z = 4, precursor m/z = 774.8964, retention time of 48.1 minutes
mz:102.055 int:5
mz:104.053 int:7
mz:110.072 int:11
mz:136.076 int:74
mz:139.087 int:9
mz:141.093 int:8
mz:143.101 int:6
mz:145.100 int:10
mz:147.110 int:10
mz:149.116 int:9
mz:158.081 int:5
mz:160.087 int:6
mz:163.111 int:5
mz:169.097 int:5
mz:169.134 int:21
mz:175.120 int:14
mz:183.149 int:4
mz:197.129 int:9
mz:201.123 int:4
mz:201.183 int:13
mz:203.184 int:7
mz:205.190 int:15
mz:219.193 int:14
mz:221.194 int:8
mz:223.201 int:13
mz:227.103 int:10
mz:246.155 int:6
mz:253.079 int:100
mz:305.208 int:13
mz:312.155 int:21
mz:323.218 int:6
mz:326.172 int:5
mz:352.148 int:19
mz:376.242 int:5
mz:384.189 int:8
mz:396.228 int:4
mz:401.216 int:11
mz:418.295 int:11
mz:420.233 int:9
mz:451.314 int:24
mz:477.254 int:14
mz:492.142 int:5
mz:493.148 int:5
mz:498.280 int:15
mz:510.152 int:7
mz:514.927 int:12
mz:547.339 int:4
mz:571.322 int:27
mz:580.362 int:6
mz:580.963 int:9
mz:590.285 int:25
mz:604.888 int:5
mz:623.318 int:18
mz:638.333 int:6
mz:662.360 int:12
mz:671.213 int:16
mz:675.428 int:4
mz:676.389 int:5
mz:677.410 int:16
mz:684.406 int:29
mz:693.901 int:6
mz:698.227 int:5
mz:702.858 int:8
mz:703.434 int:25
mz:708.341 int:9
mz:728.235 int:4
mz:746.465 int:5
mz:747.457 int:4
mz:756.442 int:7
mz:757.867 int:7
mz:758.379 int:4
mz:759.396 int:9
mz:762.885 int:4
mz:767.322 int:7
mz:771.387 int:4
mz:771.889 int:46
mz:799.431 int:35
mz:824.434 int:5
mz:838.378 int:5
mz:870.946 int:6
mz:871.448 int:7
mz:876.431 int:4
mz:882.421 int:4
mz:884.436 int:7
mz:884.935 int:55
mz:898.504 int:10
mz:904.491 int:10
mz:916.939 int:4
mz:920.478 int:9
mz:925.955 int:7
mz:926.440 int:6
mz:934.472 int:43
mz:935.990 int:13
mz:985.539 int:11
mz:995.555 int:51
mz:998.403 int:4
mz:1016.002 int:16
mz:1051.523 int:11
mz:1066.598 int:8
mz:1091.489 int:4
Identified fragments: y1 +R 175.12; y3 +PE 401.22; y5 +GL 571.32; y6 +I 684.41; y7 +D 799.43; y8 +V 898.50; y9 +P 995.56; y9^2 498.28; y10 +A 1066.60; b1 +(+304.21)-L 418.30; b2 +E 547.34; b3 +E 676.39; b5 +LD 904.49; b10^2 771.89; b10^3 514.93; b12^2 +PE 884.94; b13^2 +V 934.47; b13^3 623.32; b14^2 +Y 1016.00; b15^2 +A 1051.52; y3-17 384.19; b10-18^2 762.89; b12-17^2 876.43; b13-17^2 925.96; int AP 169.10; int PV-28 169.13; int PV 197.13; int PE 227.10; int PVD 312.16; int PEV 326.17; Imm-E 102.06; Imm-H 110.07; Imm-Y 136.08
Call: (+304.21)-LEELDHTREDPEVYAPVDIGLPER
Est. probability: 0.99
Mods: an iTRAQ 8-plex tag on the N-terminus
Elemental formula: C129[13C]7H214N35[15N]O46
Calculated monoisotopic mass: 3095.5718 Da
Intensity explained: 48%
Bonds covered: 15 of 23
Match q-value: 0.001
Source protein: Large ribosomal subunit protein mL38 (C7M84_001677, A0A3R7QVD3)
Position in protein: 907-930
Observed mass: 3095.556 Da
Order taken from the database: L4-D5, H6-D10, P11-E12, G20-L21, P22-E23

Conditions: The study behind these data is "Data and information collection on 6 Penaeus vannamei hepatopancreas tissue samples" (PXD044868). Taxon: Penaeus vannamei. Conditions of this sample: material: hepatopancreas; treatment: white spot syndrome virus infection; time: 12 h post infection. Proteins were proteolysed with trypsin. Instrument: Q Exactive HF.